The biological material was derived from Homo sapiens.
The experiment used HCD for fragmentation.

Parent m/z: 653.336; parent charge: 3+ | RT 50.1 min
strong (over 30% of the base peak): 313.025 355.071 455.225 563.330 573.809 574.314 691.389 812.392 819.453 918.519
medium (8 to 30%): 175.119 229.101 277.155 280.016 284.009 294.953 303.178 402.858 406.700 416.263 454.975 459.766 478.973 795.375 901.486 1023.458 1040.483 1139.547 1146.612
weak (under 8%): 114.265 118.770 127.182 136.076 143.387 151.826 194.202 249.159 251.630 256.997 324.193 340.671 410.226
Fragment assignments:
y1: 175.12
y2: 303.18
y3: 416.26
y4: 563.33
y5: 691.39
y6: 819.45
y6++: 410.23
y7: 918.52
y7++: 459.77
y9: 1146.61
y9++: 573.81
b7: 812.39
b9: 1040.48
b10: 1139.55
y7-NH3: 901.49
b3-NH3: 324.19
b9-NH3: 1023.46
internal PM: 229.10
y9++ isotope: 574.31
Peptide: QIVNNENPMVQQFIQR (confident)
Mods: none; Theoretical neutral mass: 1956.9840 Da; Share of listed intensity explained: 68%; Bonds covered: 8 of 15; Protein match: Glutamate receptor 3 (GRIA3, P42263); Residues: 271-286; Organism: Homo sapiens; Order not shown by the fragments: Q1-N7, P8-M9